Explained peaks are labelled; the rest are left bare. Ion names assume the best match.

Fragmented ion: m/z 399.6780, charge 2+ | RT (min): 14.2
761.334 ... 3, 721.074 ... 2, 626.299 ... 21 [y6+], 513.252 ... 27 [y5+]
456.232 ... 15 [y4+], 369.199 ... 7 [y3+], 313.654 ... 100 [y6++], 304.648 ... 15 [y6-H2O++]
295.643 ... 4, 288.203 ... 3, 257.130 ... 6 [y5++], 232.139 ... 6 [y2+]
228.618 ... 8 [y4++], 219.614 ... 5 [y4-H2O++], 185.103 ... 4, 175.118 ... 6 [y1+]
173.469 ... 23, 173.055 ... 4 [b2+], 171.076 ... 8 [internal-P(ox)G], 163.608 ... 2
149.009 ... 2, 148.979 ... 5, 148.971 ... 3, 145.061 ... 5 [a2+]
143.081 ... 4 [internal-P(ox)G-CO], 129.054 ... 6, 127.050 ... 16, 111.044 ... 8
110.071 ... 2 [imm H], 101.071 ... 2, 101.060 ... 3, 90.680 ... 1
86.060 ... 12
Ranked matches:
1. GDP(ox)GSHGR (prob. 90%)
Mass error: -0.2 ppm
Intensity explained: 71%
Cleavages seen: 6 of 7
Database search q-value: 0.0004
Measured neutral mass: 797.341 Da
Order not shown by the fragments: G1-D2

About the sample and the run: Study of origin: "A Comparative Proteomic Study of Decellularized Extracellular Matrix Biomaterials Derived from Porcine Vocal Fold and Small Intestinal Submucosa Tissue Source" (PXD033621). Source organism: Sus scrofa. Recorded for this sample: material: small intestinal submucosa; treatment: decellularized (commercial). For digestion, trypsin was used. For these measurements the instrument was Orbitrap Fusion.